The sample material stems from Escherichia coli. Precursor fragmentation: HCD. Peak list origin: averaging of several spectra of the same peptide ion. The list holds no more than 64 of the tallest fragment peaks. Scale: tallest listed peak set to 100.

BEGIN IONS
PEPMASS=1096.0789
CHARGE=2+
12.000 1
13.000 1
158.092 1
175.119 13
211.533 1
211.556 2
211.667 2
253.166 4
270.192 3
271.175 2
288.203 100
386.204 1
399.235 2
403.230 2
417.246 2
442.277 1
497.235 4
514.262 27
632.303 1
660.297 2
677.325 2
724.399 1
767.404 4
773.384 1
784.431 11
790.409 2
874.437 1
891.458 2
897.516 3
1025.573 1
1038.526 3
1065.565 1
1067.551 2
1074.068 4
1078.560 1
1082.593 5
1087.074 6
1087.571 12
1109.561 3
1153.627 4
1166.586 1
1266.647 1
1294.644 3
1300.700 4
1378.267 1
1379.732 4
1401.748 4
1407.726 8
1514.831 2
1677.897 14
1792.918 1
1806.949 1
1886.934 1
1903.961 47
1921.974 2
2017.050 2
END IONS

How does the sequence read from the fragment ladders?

A neutral mass of 2190.143 Da follows from the precursor at m/z 1096.0789 with charge 2+.

y series, read from the C-terminus, starting from water plus a proton (19.018):
y1 175.119: +156.101 = R
y2 288.203: +113.084 = L/I
y3 403.230: +115.027 = D
y(n) 784.431: +381.201 = a gap, left open
y(n) 897.516: +113.085 = L/I
y(n) 1025.573: +128.057 = Q
y(n) 1082.593: +57.020 = G
y(n) 1153.627: +71.034 = A
y(n) 1300.700: +147.073 = F
y(n) 1401.748: +101.048 = T
y(n) 1514.831: +113.083 = L/I
y(n) 1677.897: +163.066 = Y
y(n) 1792.918: +115.021 = D
y(n) 1921.974: +129.056 = E
Mass difference, last y ion to MH+: 269.18 = a gap, perhaps L/I + R

The b ladder begins at 1.007 (a proton) and is read from the N-terminus:
b2 270.192: +269.185 = a gap, perhaps L/I + R
b3 399.235: +129.043 = E
b4 514.262: +115.027 = D
b5 677.325: +163.063 = Y
b6 790.409: +113.084 = L/I
b7 891.458: +101.049 = T
b8 1038.526: +147.068 = F
b9 1109.561: +71.035 = A
b10 1166.586: +57.025 = G
b11 1294.644: +128.058 = Q
b12 1407.726: +113.082 = L/I
b(n) 1903.961: +496.235 = a gap, left open
b(n) 2017.050: +113.089 = L/I
Step from the last b ion to MH+ less water: 156.09 = R

From these steps alone: [gap 269.185]EDYLTFAGQL[gap 381.201]DLR. I and L are not distinguished.

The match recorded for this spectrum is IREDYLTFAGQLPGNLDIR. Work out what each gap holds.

269.185 = IR (calculated 269.185)
381.201 = PGNL (calculated 381.201)
The whole peptide comes to 2190.143 Da, against 2190.143 measured.

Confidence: very strong
Matched peaks: 158.092 (y1-NH3); 175.119 (y1); 253.166 (b2-NH3); 270.192 (b2); 271.175 (y2-NH3); 288.203 (y2); 386.204 (y3-NH3); 399.235 (b3); 403.230 (y3); 497.235 (b4-NH3); 514.262 (b4); 660.297 (b5-NH3); 677.325 (b5); 767.404 (y7-NH3); 773.384 (b6-NH3); 784.431 (y7); 790.409 (b6); 874.437 (b7-NH3); 891.458 (b7); 897.516 (y8); 1025.573 (y9); 1038.526 (b8); 1065.565 (y10-NH3); 1082.593 (y10); 1087.074 (precursor-H2O^2+); 1087.571 (precursor-NH3^2+); 1109.561 (b9); 1153.627 (y11); 1166.586 (b10); 1266.647 (a11); 1294.644 (b11); 1300.700 (y12); 1379.732 (a12); 1401.748 (y13); 1407.726 (b12); 1514.831 (y14); 1677.897 (y15); 1792.918 (y16); 1886.934 (b17-NH3); 1903.961 (b17); 1921.974 (y17); 2017.050 (b18)